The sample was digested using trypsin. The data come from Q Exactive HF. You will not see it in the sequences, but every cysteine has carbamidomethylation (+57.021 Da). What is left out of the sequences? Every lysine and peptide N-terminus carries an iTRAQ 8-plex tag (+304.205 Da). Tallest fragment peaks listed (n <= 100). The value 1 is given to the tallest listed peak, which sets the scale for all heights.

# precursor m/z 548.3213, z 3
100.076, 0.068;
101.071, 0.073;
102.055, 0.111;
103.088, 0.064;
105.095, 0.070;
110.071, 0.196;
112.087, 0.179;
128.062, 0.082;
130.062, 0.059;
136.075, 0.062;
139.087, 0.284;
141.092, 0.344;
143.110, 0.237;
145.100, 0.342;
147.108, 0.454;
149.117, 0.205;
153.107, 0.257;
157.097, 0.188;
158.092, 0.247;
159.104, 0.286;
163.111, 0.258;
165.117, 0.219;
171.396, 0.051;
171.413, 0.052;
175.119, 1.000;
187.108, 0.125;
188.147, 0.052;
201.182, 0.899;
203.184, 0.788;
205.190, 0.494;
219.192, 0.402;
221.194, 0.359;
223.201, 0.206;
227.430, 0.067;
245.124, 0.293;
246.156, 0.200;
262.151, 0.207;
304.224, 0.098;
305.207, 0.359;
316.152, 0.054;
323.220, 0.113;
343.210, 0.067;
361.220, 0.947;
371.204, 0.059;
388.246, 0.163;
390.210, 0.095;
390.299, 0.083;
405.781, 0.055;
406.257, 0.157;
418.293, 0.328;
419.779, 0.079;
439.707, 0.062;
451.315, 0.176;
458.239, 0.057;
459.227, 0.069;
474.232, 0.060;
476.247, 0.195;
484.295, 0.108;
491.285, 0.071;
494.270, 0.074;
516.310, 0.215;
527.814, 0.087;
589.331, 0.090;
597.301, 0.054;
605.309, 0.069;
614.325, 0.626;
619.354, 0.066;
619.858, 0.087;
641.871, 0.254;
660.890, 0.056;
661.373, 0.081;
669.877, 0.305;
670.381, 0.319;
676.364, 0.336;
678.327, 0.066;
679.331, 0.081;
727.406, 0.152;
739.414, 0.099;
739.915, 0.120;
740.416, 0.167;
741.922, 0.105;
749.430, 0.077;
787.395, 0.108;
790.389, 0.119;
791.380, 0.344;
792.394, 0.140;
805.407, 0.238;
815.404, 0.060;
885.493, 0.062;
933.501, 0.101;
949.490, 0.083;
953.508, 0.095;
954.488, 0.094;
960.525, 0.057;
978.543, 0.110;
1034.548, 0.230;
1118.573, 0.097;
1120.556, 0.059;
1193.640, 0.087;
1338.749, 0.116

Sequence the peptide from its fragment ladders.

The 3+ precursor at m/z 548.3213 corresponds to a neutral mass of 1641.942 Da.

y fragments, read from the C-terminus, starting with one water and one proton (19.018):
y1 175.119: +156.101 = R
y2 262.151: +87.032 = S
y3 361.220: +99.069 = V
y4 476.247: +115.027 = D
y5 589.331: +113.084 = L/I
y6 676.364: +87.033 = S
y7 805.407: +129.043 = E
Gap from the last y ion to MH+: 837.54 = possibly K(+304.21) + T, after taking off the terminal +304.21 (order not shown)

Reading, N- to C-terminus: [837.54 Da]ESLDVSR (unresolved stretches are given as masses). I and L are not distinguished.

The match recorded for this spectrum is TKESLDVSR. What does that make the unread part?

- [iTRAQ8plex]-TK[iTRAQ8plex]: calculated 837.553, observed 837.54
Calculated mass 1641.951 Da; observed 1641.942 Da.

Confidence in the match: firm
Fragment matches: 175.119 = y1, 262.151 = y2, 361.220 = y3, 476.247 = y4, 589.331 = y5, 676.364 = y6, 805.407 = y7, 619.354 = y8^2+, 406.257 = b1, 419.779 = b2^2+, 527.814 = b4^2+, 641.871 = b6^2+, 158.092 = y1-17, 245.124 = y2-17, 343.210 = y3-18, 458.239 = y4-18, 459.227 = y4-17, 787.395 = y7-18, 316.152 = SLD internal, 102.055 = immonium E, 112.087 = immonium R-17, 619.858 = y8^2+ 13C